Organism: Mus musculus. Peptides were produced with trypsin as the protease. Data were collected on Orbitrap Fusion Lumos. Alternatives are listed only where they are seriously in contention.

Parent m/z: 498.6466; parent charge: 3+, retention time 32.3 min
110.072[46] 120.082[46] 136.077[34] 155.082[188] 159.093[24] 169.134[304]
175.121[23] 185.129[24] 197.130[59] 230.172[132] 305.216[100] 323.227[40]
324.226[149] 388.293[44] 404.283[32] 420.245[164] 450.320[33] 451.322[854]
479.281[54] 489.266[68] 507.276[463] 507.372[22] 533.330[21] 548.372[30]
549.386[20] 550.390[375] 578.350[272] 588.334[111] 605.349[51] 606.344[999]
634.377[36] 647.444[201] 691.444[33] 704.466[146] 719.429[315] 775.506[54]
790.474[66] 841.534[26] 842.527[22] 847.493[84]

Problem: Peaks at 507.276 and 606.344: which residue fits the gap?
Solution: Here the gap is 99.068, a match for valine (V) with its residue mass of 99.068.

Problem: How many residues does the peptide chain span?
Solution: Number of residues: 9.

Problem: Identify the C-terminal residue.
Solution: The residue is lysine (K).

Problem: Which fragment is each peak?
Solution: 451.32 = y1; 550.39 = y2; 647.44 = y3; 324.23 = y3^2; 704.47 = y4; 775.51 = y5; 420.25 = b1; 507.28 = b2; 606.34 = b3; 719.43 = b4; 790.47 = b5; 847.49 = b6; 489.27 = b2-H2O; 588.33 = b3-H2O; 479.28 = a2; 578.35 = a3; 155.08 = int GP; 169.13 = int PV-CO; 185.13 = int IA; 197.13 = int PV; 305.22 = cleaved tag

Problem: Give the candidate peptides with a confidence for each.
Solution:
* (+304.21)-DSVIAGPVK(+304.21) 0.99

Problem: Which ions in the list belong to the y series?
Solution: y1, y2, y3, y4 and y5.

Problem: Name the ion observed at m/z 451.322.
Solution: At m/z 451.322: y1, corresponding to the last residue (K), charge 1+.

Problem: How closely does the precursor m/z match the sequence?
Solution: We calculate m/z 498.6443, so the error is +4.6 ppm.